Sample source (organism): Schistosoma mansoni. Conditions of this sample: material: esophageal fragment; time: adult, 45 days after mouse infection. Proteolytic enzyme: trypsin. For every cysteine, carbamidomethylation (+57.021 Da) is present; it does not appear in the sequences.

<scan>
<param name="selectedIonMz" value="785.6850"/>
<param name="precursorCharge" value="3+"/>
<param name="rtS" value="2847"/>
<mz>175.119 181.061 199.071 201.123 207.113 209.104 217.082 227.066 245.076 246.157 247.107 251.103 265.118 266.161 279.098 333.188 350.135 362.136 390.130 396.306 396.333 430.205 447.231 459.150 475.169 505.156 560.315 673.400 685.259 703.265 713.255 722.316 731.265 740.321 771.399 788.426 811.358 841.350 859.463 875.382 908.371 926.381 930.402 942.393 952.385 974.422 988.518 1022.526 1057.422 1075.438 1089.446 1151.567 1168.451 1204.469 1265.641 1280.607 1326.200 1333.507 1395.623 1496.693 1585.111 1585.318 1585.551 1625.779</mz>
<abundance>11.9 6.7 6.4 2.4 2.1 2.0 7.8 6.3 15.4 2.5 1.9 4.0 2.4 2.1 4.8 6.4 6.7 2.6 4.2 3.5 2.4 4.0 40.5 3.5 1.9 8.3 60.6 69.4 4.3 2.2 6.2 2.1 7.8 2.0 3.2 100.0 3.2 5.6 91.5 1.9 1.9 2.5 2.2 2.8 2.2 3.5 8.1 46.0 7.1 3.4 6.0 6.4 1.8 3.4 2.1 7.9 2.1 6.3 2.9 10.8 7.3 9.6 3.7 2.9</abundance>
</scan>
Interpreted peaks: y1 = 175.119, y2 = 246.157, y3 = 333.188, y4 = 447.231, y5 = 560.315, y6 = 673.400, y7 = 788.426, y8 = 859.463, y9 = 1022.526, y10 = 1151.567, y11 = 1280.607, y12 = 1395.623, y13 = 1496.693, b2 = 245.076, b6 = 731.265, b9 = 1075.438, b10 = 1204.469, b11 = 1333.507, y4-NH3 = 430.205, y7-NH3 = 771.399, b2-H2O = 227.066, b3-H2O = 390.130, b4-H2O = 505.156, b6-H2O = 713.255, b7-H2O = 841.350, b8-H2O = 942.393, b9-H2O = 1057.422, a2 = 217.082, a6 = 703.265, int(AH) = 209.104, int(DY-CO) = 251.103, int(HK) = 266.161, int(DY) = 279.098, int(YDA) = 350.135, int(TDEE) = 475.169
Call: EDYDAHKTDEEYADLLNSAR, probability 99%
Molecular formula: C99H147N27O40
Theoretical neutral mass: 2354.0299 Da
Explained intensity: 85%
Backbone bonds with an ion: 15 of 19
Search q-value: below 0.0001